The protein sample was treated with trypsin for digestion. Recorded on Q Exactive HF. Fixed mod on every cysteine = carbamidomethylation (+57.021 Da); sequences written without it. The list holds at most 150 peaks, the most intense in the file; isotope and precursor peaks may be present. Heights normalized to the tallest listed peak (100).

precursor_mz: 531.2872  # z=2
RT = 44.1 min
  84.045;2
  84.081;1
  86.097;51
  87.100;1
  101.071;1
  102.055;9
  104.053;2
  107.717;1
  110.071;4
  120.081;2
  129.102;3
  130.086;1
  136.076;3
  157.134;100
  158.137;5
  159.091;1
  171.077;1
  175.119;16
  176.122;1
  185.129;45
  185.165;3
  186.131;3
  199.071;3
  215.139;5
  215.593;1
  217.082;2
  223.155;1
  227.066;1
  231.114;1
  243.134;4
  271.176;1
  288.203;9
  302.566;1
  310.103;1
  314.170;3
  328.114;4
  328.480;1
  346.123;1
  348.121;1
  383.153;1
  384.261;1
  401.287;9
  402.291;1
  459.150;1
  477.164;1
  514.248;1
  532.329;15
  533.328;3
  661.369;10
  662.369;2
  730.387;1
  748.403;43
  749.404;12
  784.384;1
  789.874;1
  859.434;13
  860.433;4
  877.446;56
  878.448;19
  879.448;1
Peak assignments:
y1 175.119
y2 288.203
y3 401.287
y5 661.369
y6 748.403
y7 877.446
b2 185.129
b3 314.170
y2-17 271.176
y3-17 384.261
y6-18 730.387
y7-18 859.434
a2 157.134
int(ES-18) 199.071
int(LE-28) 215.139
int(ES) 217.082
int(LE) 243.134
int(ESE-18) 328.114
int(ESE) 346.123
int(SEM) 348.121
int(ESEM) 477.164
imm. E-18 84.045
imm. L/I 86.097
imm. E 102.055
imm. M 104.053
imm. L/I M+1 87.100
a2 M+1 158.137
y1 M+1 176.122
b2 M+1 186.131
y3 M+1 402.291
y5 M+1 662.369
y6 M+1 749.404
y7-18 M+1 860.433
y7 M+1 878.448
y7 M+2 879.448
Leading candidate: ALESEMLLR, 99%
Mods: none
Calculated mass: 1060.5587 Da
Matched intensity: 90%
Cleavages seen: 6 of 8
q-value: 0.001